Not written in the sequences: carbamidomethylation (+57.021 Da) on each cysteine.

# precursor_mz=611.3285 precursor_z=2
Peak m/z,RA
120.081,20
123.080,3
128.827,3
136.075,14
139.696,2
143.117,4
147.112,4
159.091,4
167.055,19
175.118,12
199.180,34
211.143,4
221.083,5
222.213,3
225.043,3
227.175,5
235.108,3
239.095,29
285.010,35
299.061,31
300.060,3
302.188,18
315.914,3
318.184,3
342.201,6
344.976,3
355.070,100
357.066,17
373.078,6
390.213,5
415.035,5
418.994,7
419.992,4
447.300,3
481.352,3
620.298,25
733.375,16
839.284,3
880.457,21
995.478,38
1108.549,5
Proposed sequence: ILDFLTEQSR
Confidence: 0.99
Modified residues: none; Theoretical neutral mass: 1220.6401 Da; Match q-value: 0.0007
Fragment matches:
mz,ion
120.08,F immonium
175.12,y1
199.18,a2
227.18,b2
342.20,b3
390.21,y3
620.30,y5
733.38,y6
880.46,y7
995.48,y8
1108.55,y9

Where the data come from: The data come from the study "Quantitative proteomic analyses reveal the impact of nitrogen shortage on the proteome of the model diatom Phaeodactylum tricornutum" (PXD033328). Sample species: Phaeodactylum tricornutum. Conditions of this sample: strain: Pt1 CCMP2561; material: cells; time: 7 days. Proteins were digested with trypsin. The instrument in this experiment was Q Exactive HF; ions were fragmented by HCD.